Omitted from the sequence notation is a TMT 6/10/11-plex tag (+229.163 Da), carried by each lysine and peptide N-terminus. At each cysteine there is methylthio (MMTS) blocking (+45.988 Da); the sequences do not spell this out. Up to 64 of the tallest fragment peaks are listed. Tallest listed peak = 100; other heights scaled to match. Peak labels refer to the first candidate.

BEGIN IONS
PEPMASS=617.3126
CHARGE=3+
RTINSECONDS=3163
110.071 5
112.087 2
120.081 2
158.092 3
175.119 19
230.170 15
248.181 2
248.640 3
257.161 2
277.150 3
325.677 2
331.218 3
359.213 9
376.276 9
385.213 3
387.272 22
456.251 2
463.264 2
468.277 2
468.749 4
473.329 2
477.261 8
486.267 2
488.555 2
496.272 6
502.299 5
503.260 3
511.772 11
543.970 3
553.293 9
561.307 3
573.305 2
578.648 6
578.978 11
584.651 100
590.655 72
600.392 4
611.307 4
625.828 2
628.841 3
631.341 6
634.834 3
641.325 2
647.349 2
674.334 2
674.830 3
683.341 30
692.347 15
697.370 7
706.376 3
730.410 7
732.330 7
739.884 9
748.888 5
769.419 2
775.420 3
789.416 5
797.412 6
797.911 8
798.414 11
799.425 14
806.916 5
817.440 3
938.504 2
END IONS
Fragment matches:
110.071  Imm-H
112.087  Imm-R-NH3
120.081  Imm-F
158.092  y1-NH3
175.119  y1
230.170  tag ion
248.640  b2^2
257.161  y2-NH3
277.150  b3^2
325.677  b4^2
331.218  a1
359.213  b1
387.272  y3
468.277  a2
468.749  b6-NH3^2
477.261  b6^2
496.272  b2
502.299  y4
511.772  b7-H3PO4^2
553.293  b3
561.307  b8-H3PO4^2
584.651  p-H3PO4^3
611.307  p-H2O^3
625.828  b9-H3PO4^2
628.841  y11-H3PO4^2
631.341  y5
683.341  b10-H3PO4^2
697.370  y12-H3PO4^2
730.410  y6
732.330  b10^2
739.884  b11-H3PO4^2
769.419  a5
789.416  b12-H3PO4^2
797.412  b5
799.425  y7-H3PO4
Potential peptides:
- EHGPFRS[+79.9663]VEDLVR - almost certain, 99%
Modifications: phosphorylation on S7; Formula: C75[13C]4H126N22[15N]O26P; Theoretical neutral mass: 1848.9087 Da; Explained intensity: 64%; Backbone bonds with an ion: 11 of 12; Taxon: Mus musculus; Precursor neutral mass: 1848.916 Da; Order taken from the database: L11-V12

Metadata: organism=Mus musculus. Sample conditions: strain: C57BL/6J; material: quadriceps muscle; extract: TiO2 phosphopeptide enrichment (acetyl-lysine flow-through); sex: male; mixed groups: young, aged, aged + Corylin, pooled reference. The proteins were cleaved with trypsin. Spectrometer: Orbitrap Fusion Lumos.